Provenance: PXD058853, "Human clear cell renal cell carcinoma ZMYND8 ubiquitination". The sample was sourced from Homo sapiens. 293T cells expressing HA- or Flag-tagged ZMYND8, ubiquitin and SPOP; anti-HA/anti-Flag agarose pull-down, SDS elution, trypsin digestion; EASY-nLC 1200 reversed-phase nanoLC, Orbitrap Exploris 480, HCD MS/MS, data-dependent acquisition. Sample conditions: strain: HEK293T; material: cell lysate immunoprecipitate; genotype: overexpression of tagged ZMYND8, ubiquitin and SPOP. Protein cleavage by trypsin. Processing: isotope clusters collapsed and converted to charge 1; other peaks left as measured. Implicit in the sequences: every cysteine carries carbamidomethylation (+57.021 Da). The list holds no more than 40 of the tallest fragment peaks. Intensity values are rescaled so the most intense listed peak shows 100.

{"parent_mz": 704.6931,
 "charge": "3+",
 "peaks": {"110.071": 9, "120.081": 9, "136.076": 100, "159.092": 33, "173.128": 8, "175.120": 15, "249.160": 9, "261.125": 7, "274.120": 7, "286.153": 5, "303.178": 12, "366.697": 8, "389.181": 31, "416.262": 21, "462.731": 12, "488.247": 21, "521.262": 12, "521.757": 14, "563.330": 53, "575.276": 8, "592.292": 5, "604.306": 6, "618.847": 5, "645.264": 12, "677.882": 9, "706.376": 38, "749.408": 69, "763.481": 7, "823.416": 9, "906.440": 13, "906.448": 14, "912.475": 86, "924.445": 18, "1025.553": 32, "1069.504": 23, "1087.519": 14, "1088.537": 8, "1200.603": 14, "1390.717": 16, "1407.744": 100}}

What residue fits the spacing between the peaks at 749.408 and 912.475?
The spacing of 163.067 matches tyrosine (Y), whose residue mass is 163.063.

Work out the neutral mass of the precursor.
2111.057 Da, the result of (m/z minus 1.00728) times 3.

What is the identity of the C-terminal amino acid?
Arginine (R).

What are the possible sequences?
* SLLHSNGNTYLYWFLQR, probability 99%

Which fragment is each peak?
136.08: imm. Y, 912.48: y6+, 749.41: y5+, 563.33: y4+, 159.09: imm. W, 1025.55: y7+, 1069.50: b10-H2O+, 416.26: y3+, 924.45: b9+, 175.12: y1+, 1200.60: b11+, 1087.52: b10+, 906.44: b9-H2O+, 462.73: b9++, 303.18: y2+, 823.42: b8+, 110.07: imm. H, 120.08: imm. F, 366.70: y5-NH3++, 173.13: a2+, 286.15: y2-NH3+, 592.29: b11-NH3++

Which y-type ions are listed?
y1, y2, y3, y4, y5, y6 and y7.

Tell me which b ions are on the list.
b8, b9, b10 and b11.

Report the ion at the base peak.
The annotation at m/z 136.076 is imm. Y, which stands for the immonium ion of tyrosine.

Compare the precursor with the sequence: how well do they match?
The mass error is -0.7 ppm, as the calculated m/z is 704.6936.